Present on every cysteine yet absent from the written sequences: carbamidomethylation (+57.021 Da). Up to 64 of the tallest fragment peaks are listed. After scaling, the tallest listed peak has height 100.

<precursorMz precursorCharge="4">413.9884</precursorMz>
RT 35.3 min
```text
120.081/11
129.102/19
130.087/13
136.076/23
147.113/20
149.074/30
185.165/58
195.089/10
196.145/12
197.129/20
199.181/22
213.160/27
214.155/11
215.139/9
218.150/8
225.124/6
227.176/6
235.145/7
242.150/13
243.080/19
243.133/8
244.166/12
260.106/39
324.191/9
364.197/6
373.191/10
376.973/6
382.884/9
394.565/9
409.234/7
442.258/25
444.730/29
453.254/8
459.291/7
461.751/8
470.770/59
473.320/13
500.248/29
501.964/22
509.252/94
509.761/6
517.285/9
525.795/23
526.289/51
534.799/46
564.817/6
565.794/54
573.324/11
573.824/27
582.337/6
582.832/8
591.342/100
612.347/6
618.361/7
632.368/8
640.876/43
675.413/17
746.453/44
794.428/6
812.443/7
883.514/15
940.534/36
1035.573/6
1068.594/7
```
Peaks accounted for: y1 +K (147.113) | y2 +A (218.150) | y6 (675.413) | y7 +A (746.453) | y8 +H (883.514) | y8++ (442.258) | y9 +G (940.534) | y9++ (470.770) | y10 +Q (1068.594) | y10++ (534.799) | y11++ +L (591.342) | y11+++ (394.565) | y12++ +V (640.876) | b2 +MQ (260.106) | b3 +I (373.191) | y1-H2O (129.102) | y1-NH3 (130.087) | y10-H2O++ (525.795) | y10-NH3++ (526.289) | y11-H2O++ (582.337) | y11-NH3++ (582.832) | y12-NH3++ (632.368) | b2-NH3 (243.080) | IV-CO internal (185.165) | GH internal (195.089) | IV internal (213.160) | QI-CO internal (214.155) | QI internal (242.150)
Proposed peptides:
#1 MQIVLQGHATRVTAK	almost certain, 99%
Matched intensity: 57% | Backbone bonds with an ion: 10 of 14 | Organism: Homo sapiens | Observed mass: 1651.924 Da | Order not fixed by the main ion series: M1-Q2, T10-T13

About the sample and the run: Biological source: Homo sapiens. Conditions of this sample: strain: U2OS; treatment: hydroxyurea; time: 24 h; extract: His10-SUMO-2 conjugate purification (denaturing). The proteins had been digested by trypsin. How were the ions fragmented? By HCD.